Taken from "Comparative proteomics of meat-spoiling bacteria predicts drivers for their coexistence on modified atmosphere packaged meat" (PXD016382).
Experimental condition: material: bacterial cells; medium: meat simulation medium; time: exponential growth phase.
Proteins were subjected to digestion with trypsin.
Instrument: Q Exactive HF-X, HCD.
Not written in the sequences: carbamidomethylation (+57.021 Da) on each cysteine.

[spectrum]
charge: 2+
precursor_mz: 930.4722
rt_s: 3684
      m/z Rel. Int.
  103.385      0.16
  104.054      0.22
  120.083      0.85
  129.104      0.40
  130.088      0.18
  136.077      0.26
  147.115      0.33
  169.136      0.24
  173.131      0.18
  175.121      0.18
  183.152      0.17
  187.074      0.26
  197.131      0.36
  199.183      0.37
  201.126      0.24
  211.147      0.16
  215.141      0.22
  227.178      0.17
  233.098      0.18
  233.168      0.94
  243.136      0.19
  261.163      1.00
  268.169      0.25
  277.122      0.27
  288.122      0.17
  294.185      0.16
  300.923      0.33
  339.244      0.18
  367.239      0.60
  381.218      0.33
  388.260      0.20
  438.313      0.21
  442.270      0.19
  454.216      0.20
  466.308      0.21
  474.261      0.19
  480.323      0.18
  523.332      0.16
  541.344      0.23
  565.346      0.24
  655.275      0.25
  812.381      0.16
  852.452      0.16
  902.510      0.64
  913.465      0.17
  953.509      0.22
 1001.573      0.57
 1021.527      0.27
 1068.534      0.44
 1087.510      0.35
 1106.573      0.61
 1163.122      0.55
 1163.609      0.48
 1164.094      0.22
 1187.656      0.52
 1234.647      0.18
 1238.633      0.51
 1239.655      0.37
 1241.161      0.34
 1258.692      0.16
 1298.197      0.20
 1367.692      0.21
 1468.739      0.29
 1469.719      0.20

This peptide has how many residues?
Number of residues: 17.

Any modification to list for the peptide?
No, nothing to report.

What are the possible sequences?
FLMTEGLDTTADALFSK [0.98]

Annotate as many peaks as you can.
  104.054 Imm-M
  120.083 Imm-F
  129.104 y1-H2O
  130.088 y1-NH3
  147.115 y1
  233.168 a2
  261.163 b2
  288.122 TEG internal
  381.218 y3
  565.346 y5
  852.452 y8
  953.509 y9
  1068.534 y10
  1163.609 y11-H2O
  1238.633 y12
  1367.692 y13
  1468.739 y14